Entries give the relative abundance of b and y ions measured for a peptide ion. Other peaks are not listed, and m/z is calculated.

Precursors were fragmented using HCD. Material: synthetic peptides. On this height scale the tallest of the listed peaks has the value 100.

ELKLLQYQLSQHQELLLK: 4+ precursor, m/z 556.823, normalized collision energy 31
147.113 42 y1
187.144 8 y3^2
243.134 7 b2
260.197 27 y2
371.229 4 b3
373.281 11 y3
440.766 13 y7^2
484.313 4 b4
486.365 7 y4
500.612 6 y12^3
504.795 3 y8^2
537.295 5 b13^3
543.298 7 y13^3
548.311 60 y9^2
580.309 2 b14^3
597.397 10 b5
604.854 100 y10^2
661.386 31 y16^3
668.883 22 y11^2
725.456 11 b6
743.466 12 y6
750.414 58 y12^2
805.438 4 b13^2
814.444 5 y13^2
880.525 15 y7
888.519 3 b7
1008.584 5 y8
1095.616 8 y9
1208.700 4 y10

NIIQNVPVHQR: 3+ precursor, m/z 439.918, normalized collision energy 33
175.119 26 y1
220.622 2 y3^2
228.134 12 b2
303.178 5 y2
318.682 16 y5^2
341.218 2 b3
368.217 3 y6^2
489.267 2 y8^2
539.305 9 y4
545.809 3 y9^2
636.358 100 y5
735.426 12 y6
849.469 26 y7

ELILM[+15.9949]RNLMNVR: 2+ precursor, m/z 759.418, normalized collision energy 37
175.119 100 y1
243.134 72 b2
274.187 8 y2
356.218 35 b3
388.230 16 y3
469.302 9 b4

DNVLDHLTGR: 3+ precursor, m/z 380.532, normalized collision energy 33
175.119 34 y1
230.077 34 b2
232.140 12 y2
292.169 72 y5^2
333.188 81 y3
349.683 70 y6^2
406.225 32 y7^2
446.272 100 y4
455.759 11 y8^2
583.331 43 y5
698.358 40 y6
811.442 10 y7

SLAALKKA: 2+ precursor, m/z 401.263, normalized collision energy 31
201.123 75 b2
218.150 29 y2
265.687 8 y5^2
272.160 17 b3
301.205 22 y6^2
343.198 4 b4
346.245 28 y3
357.747 9 y7^2
459.329 19 y4
530.366 39 y5
584.377 2 b6
601.403 100 y6

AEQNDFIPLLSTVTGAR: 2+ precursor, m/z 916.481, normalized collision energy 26
175.119 1 y1
201.087 2 b2
246.156 1 y2
303.178 2 y3
329.146 3 b3
404.225 3 y4
443.188 2 b4
503.294 1 y5
507.801 1 y10^2
558.215 5 b5
564.343 1 y11^2
604.341 2 y6
691.373 8 y7
705.284 8 b6
804.457 4 y8
816.441 1 y15^2
818.368 10 b7
880.963 1 y16^2
915.421 1 b8
917.541 1 y9
1014.594 100 y10
1028.505 1 b9
1127.678 13 y11
1141.589 1 b10
1228.621 1 b11
1274.747 6 y12
1389.774 3 y13
1428.737 1 b13
1503.817 3 y14
1631.875 1 y15

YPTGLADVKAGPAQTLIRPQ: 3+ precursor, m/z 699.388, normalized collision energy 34
147.076 82 y1
244.129 89 y2
257.161 5 y4^2
261.123 46 b2
362.171 15 b3
400.230 30 y3
419.193 6 b4
428.256 10 y7^2
512.301 13 y9^2
513.314 41 y4
532.277 5 b5
537.285 6 b11^2
576.330 6 y11^2
603.314 6 b6
626.398 37 y5
640.378 45 y12^2
685.359 5 b14^2
689.912 45 y13^2
718.341 10 b7
727.446 80 y6
747.425 26 y14^2
782.944 31 y15^2
817.409 8 b8
839.486 19 y16^2
855.505 42 y7
867.997 40 y17^2
918.521 56 y18^2
926.542 23 y8
967.047 8 y19^2
1023.595 52 y9
1080.616 100 y10
1151.653 99 y11
1279.748 35 y12
1493.844 6 y14

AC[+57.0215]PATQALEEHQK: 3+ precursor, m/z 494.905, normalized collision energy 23
147.113 1 y1
232.075 17 b2
271.140 1 y4^2
275.171 1 y2
329.128 1 b3
335.661 1 y5^2
392.203 1 y6^2
400.165 1 b4
412.230 1 y3
427.722 1 y7^2
491.751 1 y8^2
501.213 1 b5
541.273 1 y4
542.275 2 y9^2
577.794 1 y10^2
626.320 100 y11^2
629.271 1 b6
670.315 1 y5
700.308 1 b7
706.335 1 y12^2
783.400 1 y6
854.437 1 y7
982.495 1 y8
1083.543 1 y9
1154.580 1 y10

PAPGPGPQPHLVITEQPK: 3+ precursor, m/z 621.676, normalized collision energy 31
147.113 22 y1
169.097 38 b2
244.166 36 y2
323.171 5 b4
602.314 15 y5
693.891 11 y12^2
702.357 5 b8
715.398 18 y6
722.401 11 y13^2
770.928 66 y14^2
799.438 59 y15^2
814.467 21 y7
847.965 100 y16^2
883.483 13 y17^2
927.551 9 y8
1161.663 11 y10

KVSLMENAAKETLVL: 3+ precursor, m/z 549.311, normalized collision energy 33
132.102 100 y1
228.171 7 b2
231.170 20 y2
280.167 1 b5^2
315.203 3 b3
401.710 1 b7^2
428.287 7 b4
437.229 2 b8^2
472.747 1 b9^2
536.795 1 b10^2
559.327 7 b5
601.316 9 b11^2
651.840 15 b12^2
688.370 6 b6
702.440 1 y6
708.382 9 b13^2
757.916 2 b14^2
759.416 3 y14^2
773.477 1 y7
802.413 4 b7
873.450 5 b8
944.487 12 b9
1072.582 2 b10
1201.625 1 b11

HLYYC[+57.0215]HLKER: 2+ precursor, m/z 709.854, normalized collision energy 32
175.119 16 y1
251.150 88 b2
304.162 5 y2
414.214 11 b3
432.257 6 y3
503.250 4 y7^2
545.341 7 y4
577.277 4 b4
584.782 13 y8^2
641.324 21 y9^2
682.399 11 y5
737.308 4 b5
842.430 15 y6
1005.493 35 y7
1168.557 100 y8
1281.641 22 y9

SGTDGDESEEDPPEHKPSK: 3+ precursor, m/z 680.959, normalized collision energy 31
145.061 10 b2
147.113 3 y1
234.145 2 y2
246.108 9 b3
298.679 1 y5^2
331.198 14 y3
361.135 6 b4
411.727 7 y7^2
459.293 4 y4
460.253 100 y8^2
517.767 2 y9^2
582.288 3 y10^2
596.352 3 y5
646.810 2 y11^2
690.326 10 y12^2
754.847 7 y13^2
812.360 6 y14^2
822.447 8 y7
840.871 26 y15^2
898.384 22 y16^2
919.500 37 y8
948.908 8 y17^2
977.419 2 y18^2
1034.526 2 y9
1122.371 6 b11

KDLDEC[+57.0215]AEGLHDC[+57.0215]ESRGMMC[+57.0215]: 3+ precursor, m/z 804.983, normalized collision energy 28
179.048 100 y1
244.129 18 b2
310.089 9 y2
357.213 12 b3
472.240 12 b4
601.283 9 b5
634.782 15 b11^2
641.725 55 y10^2
692.296 11 b12^2
726.778 21 y12^2
741.284 15 y6
826.818 17 y14^2
906.833 25 y15^2
961.393 10 b8
971.354 29 y16^2
1028.868 45 y17^2
1030.357 36 y8
1085.410 38 y18^2
1131.499 23 b10
1142.923 53 y19^2
1145.384 53 y9
1282.443 21 y10